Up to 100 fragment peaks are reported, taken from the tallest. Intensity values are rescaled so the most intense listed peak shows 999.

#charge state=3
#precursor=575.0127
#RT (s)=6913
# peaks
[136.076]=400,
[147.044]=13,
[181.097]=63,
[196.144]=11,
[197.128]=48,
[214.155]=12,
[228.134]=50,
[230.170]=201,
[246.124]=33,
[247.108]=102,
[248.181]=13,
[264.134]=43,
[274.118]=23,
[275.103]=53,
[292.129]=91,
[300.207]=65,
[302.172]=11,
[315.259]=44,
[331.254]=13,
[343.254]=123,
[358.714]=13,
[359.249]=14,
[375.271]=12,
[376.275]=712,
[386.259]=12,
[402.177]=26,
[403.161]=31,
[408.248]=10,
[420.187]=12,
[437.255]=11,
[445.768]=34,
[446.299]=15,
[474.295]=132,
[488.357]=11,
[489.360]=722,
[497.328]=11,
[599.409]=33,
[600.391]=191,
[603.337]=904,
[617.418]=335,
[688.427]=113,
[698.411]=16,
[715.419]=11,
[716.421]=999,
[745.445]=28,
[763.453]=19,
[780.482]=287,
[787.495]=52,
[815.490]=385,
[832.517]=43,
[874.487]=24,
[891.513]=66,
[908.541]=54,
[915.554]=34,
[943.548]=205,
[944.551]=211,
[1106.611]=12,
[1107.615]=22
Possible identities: {"(+229.16)-LMELVQYQLK(+229.16)": "very high, 99%"}
Mods: a TMT 6/10/11-plex tag on the N-terminus and a TMT 6/10/11-plex tag on K10
Calculated monoisotopic mass: 1722.0156 Da
Error: +0.4 ppm
Cleavages seen: 9 of 9
Organism: Drosophila melanogaster
Observed mass: 1722.016 Da
Residues the ladder does not order: none
Fragment assignments:
ion	m/z
y1	376.275
y2	489.360
y3	617.418
y4	780.482
y5	908.541
b1	343.254
b2	474.295
b3	603.337
b4	716.421
b5	815.490
b6	943.548
b7	1106.611
y1-NH3	359.249
y3-H2O	599.409
y3-NH3	600.391
y4-NH3	763.453
y5-NH3	891.513
b4-H2O	698.411
a1	315.259
a2	446.299
a4	688.427
a5	787.495
a6	915.554
int. VQ	228.134
int. QY-CO	264.134
int. QY	292.129
int. QYQ	420.187
imm Y	136.076
tag ion	230.170
b6 13C	944.551

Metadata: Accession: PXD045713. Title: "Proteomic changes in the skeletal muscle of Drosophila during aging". Taxonomy: Drosophila melanogaster. Experimental condition: run type: fraction series; strain: w1118; material: thorax (skeletal muscle), male; mixed conditions: age 1 week and 8 weeks; fraction: 14. The protein sample was treated with trypsin for digestion. How were the spectra acquired? On Orbitrap Fusion, using HCD.